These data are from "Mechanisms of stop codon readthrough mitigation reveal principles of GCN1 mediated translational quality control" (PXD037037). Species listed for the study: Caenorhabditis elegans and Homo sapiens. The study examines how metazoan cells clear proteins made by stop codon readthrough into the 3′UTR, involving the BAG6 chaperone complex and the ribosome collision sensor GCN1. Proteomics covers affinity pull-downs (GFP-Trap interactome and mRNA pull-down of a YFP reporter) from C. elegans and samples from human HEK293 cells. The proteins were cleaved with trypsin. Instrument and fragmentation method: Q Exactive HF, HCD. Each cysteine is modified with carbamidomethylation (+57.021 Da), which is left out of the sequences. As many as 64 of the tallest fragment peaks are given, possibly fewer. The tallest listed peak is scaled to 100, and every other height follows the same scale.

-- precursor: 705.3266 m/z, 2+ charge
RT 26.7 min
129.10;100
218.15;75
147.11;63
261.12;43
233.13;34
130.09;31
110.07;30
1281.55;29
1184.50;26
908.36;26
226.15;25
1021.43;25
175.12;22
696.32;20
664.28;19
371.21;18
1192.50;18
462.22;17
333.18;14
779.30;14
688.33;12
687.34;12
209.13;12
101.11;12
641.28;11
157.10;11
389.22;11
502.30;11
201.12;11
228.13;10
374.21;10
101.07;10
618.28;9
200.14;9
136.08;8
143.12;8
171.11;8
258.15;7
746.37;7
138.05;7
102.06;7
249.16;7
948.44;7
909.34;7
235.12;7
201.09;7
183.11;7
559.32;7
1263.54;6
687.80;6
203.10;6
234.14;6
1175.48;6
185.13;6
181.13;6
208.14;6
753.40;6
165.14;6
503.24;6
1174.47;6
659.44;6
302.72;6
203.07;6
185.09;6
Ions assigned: 147.11 [y1 +K], 218.15 [y2 +A], 333.18 [y3 +D], 462.22 [y4 +E], 664.28 [y6 +SD], 779.30 [y7 +D], 908.36 [y8 +E], 1021.43 [y9 +I], 1184.50 [y10 +Y], 1281.55 [y11 +P], 641.28 [y11^2], 226.15 [b2 +KP], 389.22 [b3 +Y], 502.30 [b4 +I], 746.37 [b6 +ED], 1192.50 [b10], 1263.54 [b11 +A], 129.10 [y1-H2O], 130.09 [y1-NH3], 200.14 [y2-H2O], 201.12 [y2-NH3], 208.14 [b2-H2O], 209.13 [b2-NH3], 371.21 [b3-H2O], 1175.48 [b10-NH3], 101.11 [a1], 696.32 [parent-H2O^2], 203.07 [internal DS], 233.13 [internal PY-CO], 261.12 [internal PY], 374.21 [internal PYI], 618.28 [internal PYIED], 102.06 [immonium E], 136.08 [immonium Y]
Candidates, best first:
- KPYIEDSDEDAK (0.99)
Modified residues: none | Molecular formula: C60H92N14O25 | Precursor error: +2.0 ppm | Explained intensity: 74% | Protein's organism: Caenorhabditis elegans | Observed mass: 1408.639 Da | Order not fixed by the main ion series: S7-D8